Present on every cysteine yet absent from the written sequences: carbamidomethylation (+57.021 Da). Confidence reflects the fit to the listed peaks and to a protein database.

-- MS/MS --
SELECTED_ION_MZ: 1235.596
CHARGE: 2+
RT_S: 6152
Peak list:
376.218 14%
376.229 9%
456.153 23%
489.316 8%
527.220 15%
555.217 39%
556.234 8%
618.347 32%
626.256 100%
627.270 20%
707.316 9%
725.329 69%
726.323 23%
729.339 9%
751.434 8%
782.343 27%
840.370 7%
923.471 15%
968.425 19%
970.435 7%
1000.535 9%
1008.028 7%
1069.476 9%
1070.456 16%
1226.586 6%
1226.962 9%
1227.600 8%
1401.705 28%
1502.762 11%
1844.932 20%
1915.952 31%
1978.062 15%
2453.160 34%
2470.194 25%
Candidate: WN[-17.0265]GDVAVGWTPDEDTLIELTAGK
Conf.: 0.35
Ion assignments: b6 626.256, b7 725.329, b5 555.217, y6 618.347, y18 1915.952, y13 1401.705, b8 782.343, prec 2470.194, b4 456.153, y17 1844.932, b9 968.425, y4 376.218, y14 1502.762, b7-H2O 707.316, b10 1069.476, y19²⁺ 1008.028, prec-H2O²⁺ 1226.586

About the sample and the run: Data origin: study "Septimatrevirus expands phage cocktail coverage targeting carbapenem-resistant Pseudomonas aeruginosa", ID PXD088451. The proteins were cleaved with trypsin. Analysis was carried out on timsTOF HT.